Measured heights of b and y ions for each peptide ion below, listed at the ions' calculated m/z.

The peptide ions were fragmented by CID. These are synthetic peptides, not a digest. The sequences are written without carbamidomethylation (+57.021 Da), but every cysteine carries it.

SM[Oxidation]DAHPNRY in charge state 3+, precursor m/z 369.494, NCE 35
182.081 = 20 = y(1)
235.075 = 53 = b(2)
275.143 = 348 = y(4)^2+
279.602 = 79 = b(5)^2+
328.129 = 22 = b(6)^2+
338.182 = 15 = y(2)
343.672 = 77 = y(5)^2+
350.102 = 79 = b(3)
379.191 = 150 = y(6)^2+
385.150 = 6 = b(7)^2+
421.139 = 13 = b(4)
436.704 = 999 = y(7)^2+
452.225 = 25 = y(3)
463.201 = 31 = b(8)^2+
510.222 = 159 = y(8)^2+
549.278 = 213 = y(4)
558.198 = 65 = b(5)
655.250 = 1 = b(6)
686.337 = 2 = y(5)
757.374 = 1 = y(6)
769.293 = 1 = b(7)

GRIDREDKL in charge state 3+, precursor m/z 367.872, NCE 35
132.102 = 59 = y(1)
164.111 = 1 = b(3)^2+
214.130 = 12 = b(2)
221.624 = 3 = b(4)^2+
260.197 = 40 = y(2)
299.675 = 36 = b(5)^2+
327.214 = 8 = b(3)
330.687 = 315 = y(5)^2+
364.196 = 2 = b(6)^2+
375.224 = 10 = y(3)
388.201 = 8 = y(6)^2+
421.709 = 630 = b(7)^2+
442.241 = 151 = b(4)
444.743 = 38 = y(7)^2+
485.757 = 999 = b(8)^2+
504.266 = 8 = y(4)
522.793 = 1 = y(8)^2+
598.342 = 3 = b(5)
660.367 = 1 = y(5)
727.385 = 1 = b(6)
775.394 = 1 = y(6)
842.411 = 1 = b(7)

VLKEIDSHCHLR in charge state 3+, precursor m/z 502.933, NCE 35
171.131 = 8 = b(3)^2+
175.119 = 58 = y(1)
213.135 = 71 = y(3)^2+
213.160 = 71 = b(2)
288.203 = 29 = y(2)
293.150 = 16 = y(4)^2+
341.255 = 21 = b(3)
349.708 = 13 = b(6)^2+
361.679 = 63 = y(5)^2+
405.195 = 894 = y(6)^2+
425.262 = 131 = y(3)
461.753 = 56 = b(8)^2+
462.709 = 63 = y(7)^2+
470.297 = 245 = b(4)
519.251 = 90 = y(8)^2+
541.769 = 21 = b(9)^2+
583.772 = 354 = y(9)^2+
585.293 = 215 = y(4)
610.298 = 22 = b(10)^2+
647.820 = 999 = y(10)^2+
666.840 = 28 = b(11)^2+
698.408 = 357 = b(6)
704.362 = 184 = y(11)^2+
722.352 = 13 = y(5)
785.440 = 12 = b(7)
809.384 = 39 = y(6)
922.499 = 5 = b(8)
924.410 = 14 = y(7)
1037.495 = 2 = y(8)
1166.537 = 2 = y(9)

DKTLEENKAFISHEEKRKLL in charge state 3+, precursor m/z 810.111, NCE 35
229.634 = 2 = b(4)^2+
244.129 = 19 = b(2)
245.186 = 5 = y(2)
265.195 = 8 = y(4)^2+
294.155 = 2 = b(5)^2+
329.242 = 4 = y(5)^2+
345.177 = 27 = b(3)
373.281 = 32 = y(3)
415.698 = 3 = b(7)^2+
458.261 = 26 = b(4)
458.285 = 26 = y(7)^2+
479.746 = 5 = b(8)^2+
515.264 = 3 = b(9)^2+
526.814 = 57 = y(8)^2+
529.382 = 56 = y(4)
570.330 = 87 = y(9)^2+
587.304 = 42 = b(5)
626.872 = 62 = y(10)^2+
645.340 = 21 = b(11)^2+
657.477 = 174 = y(5)
688.856 = 29 = b(12)^2+
700.406 = 113 = y(11)^2+
716.346 = 55 = b(6)
735.925 = 140 = y(12)^2+
757.386 = 143 = b(13)^2+
786.520 = 138 = y(6)
799.972 = 43 = y(13)^2+
821.907 = 27 = b(14)^2+
830.389 = 15 = b(7)
856.994 = 200 = y(14)^2+
886.429 = 102 = b(15)^2+
915.562 = 123 = y(7)
921.515 = 404 = y(15)^2+
950.476 = 41 = b(16)^2+
958.484 = 18 = b(8)
986.037 = 563 = y(16)^2+
1028.526 = 58 = b(17)^2+
1029.521 = 18 = b(9)
1042.579 = 814 = y(17)^2+
1052.621 = 69 = y(8)
1093.102 = 999 = y(18)^2+
1139.653 = 114 = y(9)
1176.589 = 69 = b(10)
1252.737 = 34 = y(10)
1289.674 = 31 = b(11)
1376.706 = 13 = b(12)
1399.806 = 25 = y(11)
1470.843 = 15 = y(12)
1513.765 = 4 = b(13)
1598.938 = 1 = y(13)
1642.807 = 2 = b(14)
1712.981 = 1 = y(14)
1771.850 = 1 = b(15)

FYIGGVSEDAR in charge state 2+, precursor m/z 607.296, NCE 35
175.119 = 5 = y(1)
246.156 = 123 = y(2)
289.132 = 2 = y(5)^2+
311.139 = 541 = b(2)
338.667 = 1 = y(6)^2+
361.183 = 39 = y(3)
367.177 = 2 = y(7)^2+
395.688 = 1 = y(8)^2+
424.223 = 146 = b(3)
452.230 = 290 = y(9)^2+
481.245 = 70 = b(4)
490.226 = 80 = y(4)
533.762 = 50 = y(10)^2+
538.266 = 41 = b(5)
577.258 = 463 = y(5)
637.334 = 200 = b(6)
676.326 = 104 = y(6)
724.366 = 31 = b(7)
733.348 = 276 = y(7)
790.369 = 999 = y(8)
853.409 = 17 = b(8)
903.453 = 866 = y(9)
968.436 = 128 = b(9)
1039.473 = 12 = b(10)
1066.516 = 12 = y(10)

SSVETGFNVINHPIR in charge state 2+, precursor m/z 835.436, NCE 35
274.140 = 17 = b(3)
288.203 = 22 = y(2)
385.256 = 738 = y(3)
403.182 = 38 = b(4)
481.780 = 28 = y(8)^2+
504.230 = 84 = b(5)
522.315 = 700 = y(4)
555.314 = 36 = y(9)^2+
561.251 = 34 = b(6)
583.825 = 154 = y(10)^2+
634.349 = 439 = y(11)^2+
636.358 = 916 = y(5)
643.312 = 6 = b(12)^2+
698.870 = 388 = y(12)^2+
708.320 = 59 = b(7)
748.381 = 335 = b(14)^2+
748.404 = 335 = y(13)^2+
749.442 = 999 = y(6)
791.920 = 75 = y(14)^2+
822.363 = 39 = b(8)
848.510 = 390 = y(7)
921.431 = 265 = b(9)
962.553 = 805 = y(8)
1034.515 = 108 = b(10)
1109.621 = 388 = y(9)
1148.558 = 103 = b(11)
1166.643 = 860 = y(10)
1267.691 = 585 = y(11)
1285.617 = 739 = b(12)
1382.670 = 22 = b(13)
1396.733 = 184 = y(12)
1495.754 = 176 = b(14)
1495.802 = 176 = y(13)
1582.834 = 1 = y(14)

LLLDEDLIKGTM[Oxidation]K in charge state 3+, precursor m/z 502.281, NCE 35
147.113 = 1 = y(1)
226.612 = 1 = y(4)^2+
227.175 = 81 = b(2)
290.660 = 1 = y(5)^2+
294.148 = 1 = y(2)
340.259 = 8 = b(3)
347.202 = 1 = y(6)^2+
403.744 = 6 = y(7)^2+
452.217 = 3 = y(4)
455.286 = 3 = b(4)
461.257 = 4 = y(8)^2+
525.779 = 19 = y(9)^2+
527.313 = 1 = b(9)^2+
555.824 = 1 = b(10)^2+
580.312 = 2 = y(5)
583.292 = 49 = y(10)^2+
606.348 = 1 = b(11)^2+
639.834 = 999 = y(11)^2+
693.396 = 1 = y(6)
696.376 = 66 = y(12)^2+
699.356 = 3 = b(6)
806.480 = 1 = y(7)
812.440 = 1 = b(7)
921.507 = 1 = y(8)
925.524 = 1 = b(8)
1050.550 = 1 = y(9)
1165.577 = 1 = y(10)

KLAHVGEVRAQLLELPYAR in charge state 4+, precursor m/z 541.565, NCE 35
157.115 = 1 = b(3)^2+
175.119 = 6 = y(1)
202.796 = 2 = b(6)^3+
205.113 = 2 = y(3)^2+
225.645 = 4 = b(4)^2+
242.186 = 2 = b(2)
245.810 = 14 = b(7)^3+
246.156 = 14 = y(2)
253.640 = 186 = y(4)^2+
275.179 = 12 = b(5)^2+
303.690 = 9 = b(6)^2+
310.182 = 55 = y(5)^2+
368.211 = 7 = b(7)^2+
374.703 = 11 = y(6)^2+
397.232 = 27 = b(11)^3+
409.219 = 64 = y(3)
417.745 = 4 = b(8)^2+
431.245 = 9 = y(7)^2+
434.926 = 102 = b(12)^3+
443.926 = 2 = y(11)^3+
450.282 = 57 = b(4)
472.621 = 107 = b(13)^3+
476.949 = 1 = y(12)^3+
487.787 = 13 = y(8)^2+
495.796 = 2 = b(9)^2+
506.272 = 782 = y(4)
515.635 = 387 = b(14)^3+
519.963 = 14 = y(13)^3+
553.330 = 44 = b(15)^3+
571.993 = 20 = y(15)^3+
585.681 = 7 = b(16)^3+
587.335 = 10 = y(10)^2+
595.344 = 34 = b(11)^2+
617.679 = 13 = y(16)^3+
619.356 = 102 = y(5)
640.035 = 4 = b(17)^3+
641.358 = 6 = y(17)^3+
651.886 = 308 = b(12)^2+
663.714 = 5 = b(18)^3+
679.053 = 65 = y(18)^3+
708.428 = 176 = b(13)^2+
714.920 = 12 = y(12)^2+
735.415 = 4 = b(7)
748.399 = 151 = y(6)
772.949 = 999 = b(14)^2+
779.441 = 21 = y(13)^2+
807.952 = 100 = y(14)^2+
829.491 = 240 = b(15)^2+
834.483 = 1 = b(8)
857.486 = 10 = y(15)^2+
861.483 = 8 = y(7)
961.534 = 1 = y(17)^2+
974.567 = 2 = y(8)
1102.625 = 1 = y(9)
1173.663 = 1 = y(10)

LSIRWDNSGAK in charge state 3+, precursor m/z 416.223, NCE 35
138.089 = 3 = y(3)^2+
147.113 = 4 = y(1)
181.605 = 1 = y(4)^2+
201.123 = 134 = b(2)
218.150 = 1 = y(2)
235.658 = 9 = b(4)^2+
238.627 = 3 = y(5)^2+
275.171 = 12 = y(3)
296.140 = 11 = y(6)^2+
314.207 = 1 = b(3)
328.698 = 7 = b(5)^2+
362.203 = 20 = y(4)
386.211 = 31 = b(6)^2+
389.180 = 5 = y(7)^2+
443.233 = 5 = b(7)^2+
467.230 = 94 = y(8)^2+
470.309 = 5 = b(4)
476.246 = 34 = y(5)
486.749 = 11 = b(8)^2+
515.259 = 36 = b(9)^2+
523.773 = 999 = y(9)^2+
550.778 = 10 = b(10)^2+
567.289 = 649 = y(10)^2+
591.273 = 10 = y(6)
656.388 = 1 = b(5)
771.415 = 3 = b(6)
777.353 = 7 = y(7)
885.458 = 1 = b(7)
972.490 = 1 = b(8)
1029.511 = 1 = b(9)